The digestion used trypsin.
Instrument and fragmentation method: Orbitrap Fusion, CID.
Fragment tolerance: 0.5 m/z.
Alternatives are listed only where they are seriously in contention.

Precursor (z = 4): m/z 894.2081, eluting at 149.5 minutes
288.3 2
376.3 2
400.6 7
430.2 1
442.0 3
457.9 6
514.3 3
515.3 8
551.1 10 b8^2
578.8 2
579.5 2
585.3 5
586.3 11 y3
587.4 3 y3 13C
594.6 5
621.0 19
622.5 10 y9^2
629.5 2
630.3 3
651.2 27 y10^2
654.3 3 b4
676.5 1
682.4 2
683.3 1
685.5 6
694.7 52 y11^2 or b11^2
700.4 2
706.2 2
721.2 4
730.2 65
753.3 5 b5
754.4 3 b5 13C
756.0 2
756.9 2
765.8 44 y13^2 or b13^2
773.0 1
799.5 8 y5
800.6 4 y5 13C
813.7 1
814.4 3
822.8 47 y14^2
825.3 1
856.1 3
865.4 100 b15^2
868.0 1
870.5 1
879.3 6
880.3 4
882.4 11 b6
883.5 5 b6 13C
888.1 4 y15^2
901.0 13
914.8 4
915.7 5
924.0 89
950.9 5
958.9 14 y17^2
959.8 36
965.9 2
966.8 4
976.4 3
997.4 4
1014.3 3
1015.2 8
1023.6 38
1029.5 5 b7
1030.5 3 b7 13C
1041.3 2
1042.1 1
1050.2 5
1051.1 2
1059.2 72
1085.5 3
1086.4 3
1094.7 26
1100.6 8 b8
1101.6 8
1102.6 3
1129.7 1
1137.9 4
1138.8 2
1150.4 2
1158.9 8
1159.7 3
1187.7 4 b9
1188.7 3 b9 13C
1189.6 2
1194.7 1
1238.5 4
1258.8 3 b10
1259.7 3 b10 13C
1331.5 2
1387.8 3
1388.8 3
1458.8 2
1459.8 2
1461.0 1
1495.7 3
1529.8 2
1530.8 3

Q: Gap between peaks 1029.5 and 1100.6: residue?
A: Measured gap 71.1 versus residue mass 71.0: a match to alanine (A).

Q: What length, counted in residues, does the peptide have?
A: The peptide is 31 residues long.

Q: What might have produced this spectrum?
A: (+229.16)-GFGYVEFASAEAAQAAMNAASGSEIDGRPIK(+229.16) [confident, 99%]

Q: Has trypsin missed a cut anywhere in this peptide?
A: No missed cleavages.

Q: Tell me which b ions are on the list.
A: b4, b5, b6, b7, b8, b9, b10 and b15.

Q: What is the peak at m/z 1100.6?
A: For m/z 1100.6, the assignment is b8: the first 8 residues (GFGYVEFA), charge 1+.